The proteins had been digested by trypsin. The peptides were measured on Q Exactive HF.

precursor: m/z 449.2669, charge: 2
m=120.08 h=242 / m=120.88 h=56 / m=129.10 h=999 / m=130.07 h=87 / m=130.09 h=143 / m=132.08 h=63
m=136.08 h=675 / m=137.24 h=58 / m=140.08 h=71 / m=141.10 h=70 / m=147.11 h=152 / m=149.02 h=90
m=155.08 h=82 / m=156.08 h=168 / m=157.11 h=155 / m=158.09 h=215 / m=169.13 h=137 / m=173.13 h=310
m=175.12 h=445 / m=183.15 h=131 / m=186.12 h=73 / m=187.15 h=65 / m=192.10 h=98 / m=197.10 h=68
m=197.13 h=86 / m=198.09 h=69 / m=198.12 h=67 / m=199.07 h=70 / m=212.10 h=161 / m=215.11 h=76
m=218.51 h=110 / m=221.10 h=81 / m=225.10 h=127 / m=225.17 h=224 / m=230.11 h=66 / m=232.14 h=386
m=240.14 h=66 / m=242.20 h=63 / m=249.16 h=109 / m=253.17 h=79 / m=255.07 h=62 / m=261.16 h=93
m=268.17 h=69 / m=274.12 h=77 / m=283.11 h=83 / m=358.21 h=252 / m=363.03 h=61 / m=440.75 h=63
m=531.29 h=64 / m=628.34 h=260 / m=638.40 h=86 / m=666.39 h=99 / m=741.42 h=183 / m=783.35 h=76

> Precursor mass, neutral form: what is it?
896.519 Da, the result of (m/z minus 1.00728) times 2.

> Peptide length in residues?
8 amino acid residues.

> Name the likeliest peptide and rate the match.
RLPVAEGR
Assignment confidence: 0.98
Competing matches: none

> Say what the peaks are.
157.11,y1-H2O+
158.09,y1-NH3+
175.12,y1+
215.11,y2-NH3+
232.14,y2+
242.20,a2+
253.17,b2-NH3+
268.17,PVA internal
531.29,y5+
628.34,y6+
638.40,a6+
666.39,b6+
741.42,y7+